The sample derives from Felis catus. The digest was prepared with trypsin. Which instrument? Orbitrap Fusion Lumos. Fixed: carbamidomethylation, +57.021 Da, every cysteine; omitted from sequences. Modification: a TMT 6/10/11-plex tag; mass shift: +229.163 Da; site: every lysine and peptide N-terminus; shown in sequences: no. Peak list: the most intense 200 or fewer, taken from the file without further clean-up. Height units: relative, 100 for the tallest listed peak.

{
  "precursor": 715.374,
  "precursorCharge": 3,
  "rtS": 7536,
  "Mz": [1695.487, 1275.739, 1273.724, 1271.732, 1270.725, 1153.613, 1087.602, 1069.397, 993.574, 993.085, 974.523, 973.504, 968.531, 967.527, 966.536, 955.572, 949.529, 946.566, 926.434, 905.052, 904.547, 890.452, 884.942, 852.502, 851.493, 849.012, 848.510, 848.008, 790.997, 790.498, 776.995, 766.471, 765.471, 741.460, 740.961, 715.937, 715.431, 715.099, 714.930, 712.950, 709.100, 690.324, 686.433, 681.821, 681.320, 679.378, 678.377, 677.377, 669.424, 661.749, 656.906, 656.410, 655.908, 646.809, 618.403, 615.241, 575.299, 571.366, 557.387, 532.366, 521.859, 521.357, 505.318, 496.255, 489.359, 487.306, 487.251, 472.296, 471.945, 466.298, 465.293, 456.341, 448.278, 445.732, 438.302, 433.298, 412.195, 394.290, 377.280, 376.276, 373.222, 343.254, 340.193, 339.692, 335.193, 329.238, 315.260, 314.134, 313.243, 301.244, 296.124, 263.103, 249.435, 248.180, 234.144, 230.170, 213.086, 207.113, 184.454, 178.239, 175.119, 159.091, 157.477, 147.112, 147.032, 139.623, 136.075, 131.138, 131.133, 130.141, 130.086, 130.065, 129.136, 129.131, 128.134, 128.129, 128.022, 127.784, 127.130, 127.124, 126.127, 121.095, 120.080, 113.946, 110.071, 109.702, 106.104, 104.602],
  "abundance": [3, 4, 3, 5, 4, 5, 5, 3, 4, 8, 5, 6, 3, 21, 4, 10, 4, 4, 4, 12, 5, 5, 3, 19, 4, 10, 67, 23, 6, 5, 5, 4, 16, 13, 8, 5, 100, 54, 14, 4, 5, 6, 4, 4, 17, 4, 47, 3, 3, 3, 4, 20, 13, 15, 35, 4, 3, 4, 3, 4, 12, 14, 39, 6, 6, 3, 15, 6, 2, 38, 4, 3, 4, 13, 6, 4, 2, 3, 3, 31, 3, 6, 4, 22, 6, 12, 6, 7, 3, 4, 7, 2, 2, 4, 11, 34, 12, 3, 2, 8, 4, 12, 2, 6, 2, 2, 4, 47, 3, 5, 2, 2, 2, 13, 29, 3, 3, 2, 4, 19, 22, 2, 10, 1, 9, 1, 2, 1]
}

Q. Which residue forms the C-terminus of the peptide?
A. Lysine [K].

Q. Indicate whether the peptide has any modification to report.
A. No, none to report.

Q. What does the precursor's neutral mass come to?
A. M = (m/z − 1.00728) × 3 = 2143.100 Da.

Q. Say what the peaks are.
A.
- y1, 376.276
- y2, 505.318
- y3, 618.403
- y4, 765.471
- y5, 852.502
- y6, 967.527
- y7, 1153.613
- b1, 329.238
- b2, 466.298
- b4, 678.377
- b4 2+, 339.692
- b6, 890.452
- b6 2+, 445.732
- b7 2+, 496.255
- b9 2+, 646.809
- b10 2+, 690.324
- y2-H2O, 487.306
- b7-H2O 2+, 487.251
- b10-H2O 2+, 681.320
- a1, 301.244
- a2, 438.302
- internal-PD, 213.086
- internal-PDT-H2O, 296.124
- internal-PDT, 314.134
- internal-PDTWD, 615.241
- imm. H, 110.071
- imm. F, 120.080
- imm. W, 159.091
- whole tag, 230.170
- tag reporter, 126.127
- tag reporter, 127.124
- tag reporter, 127.130
- tag reporter, 128.129
- tag reporter, 128.134
- tag reporter, 129.131
- tag reporter, 129.136
- tag reporter, 130.141
- tag reporter, 131.133
- tag reporter, 131.138
- b4 2+ iso1, 340.193
- y1 iso1, 377.280
- b4 iso1, 679.378
- b10-H2O 2+ iso1, 681.821
- y4 iso1, 766.471
- y6 iso1, 968.531

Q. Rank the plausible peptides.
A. {"VHPDPDTWDSFLEK": 0.99}

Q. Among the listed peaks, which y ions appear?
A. y1, y2, y3, y4, y5, y6 and y7.

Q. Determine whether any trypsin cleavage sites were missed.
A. No site was missed.

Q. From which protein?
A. Sulfotransferase (LOC101088902, A0ABI7ZWZ8), residues 148 to 161.

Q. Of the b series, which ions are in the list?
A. b1, b2, b4, b6, b7, b9 and b10.